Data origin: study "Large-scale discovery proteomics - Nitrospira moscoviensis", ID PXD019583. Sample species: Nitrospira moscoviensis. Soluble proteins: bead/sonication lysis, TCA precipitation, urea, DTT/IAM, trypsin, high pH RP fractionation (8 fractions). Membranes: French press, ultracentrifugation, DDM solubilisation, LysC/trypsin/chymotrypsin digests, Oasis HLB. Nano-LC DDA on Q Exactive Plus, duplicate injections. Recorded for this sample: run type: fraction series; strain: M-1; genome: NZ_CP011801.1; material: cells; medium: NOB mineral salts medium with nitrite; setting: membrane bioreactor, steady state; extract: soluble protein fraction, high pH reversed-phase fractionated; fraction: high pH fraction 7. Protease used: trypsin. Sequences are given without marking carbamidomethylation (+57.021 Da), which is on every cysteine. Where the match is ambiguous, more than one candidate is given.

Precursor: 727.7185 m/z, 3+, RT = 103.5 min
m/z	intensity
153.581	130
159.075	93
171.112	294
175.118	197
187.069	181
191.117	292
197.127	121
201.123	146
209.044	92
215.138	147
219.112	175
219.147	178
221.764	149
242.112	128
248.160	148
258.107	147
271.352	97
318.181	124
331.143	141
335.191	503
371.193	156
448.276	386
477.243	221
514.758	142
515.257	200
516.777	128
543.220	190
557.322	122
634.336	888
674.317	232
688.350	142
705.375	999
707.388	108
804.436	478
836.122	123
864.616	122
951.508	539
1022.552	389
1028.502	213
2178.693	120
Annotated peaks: 159.075 internal-TG, 171.112 b2, 187.069 internal-GE, 191.117 internal-AF-CO, 197.127 internal-TI-H2O, 201.123 internal-IS, 215.138 internal-TI, 219.112 internal-AF, 248.160 y2, 258.107 internal-AGE, 318.181 internal-AFV, 331.143 b3, 335.191 y3, 371.193 internal-AGEI, 448.276 y4, 543.220 b5-H2O, 634.336 y6, 674.317 b6, 688.350 y7-NH3, 705.375 y7, 804.436 y8, 951.508 y9, 1022.552 y10, 1028.502 b10-H2O
Rank 1: VACETILTTGIAFVAGEISTK, almost certain
Molecular formula: C96H161N23O32S | Cleavages seen: 11 of 20 | Organism: Nitrospira moscoviensis | Measured neutral mass: 2180.134 Da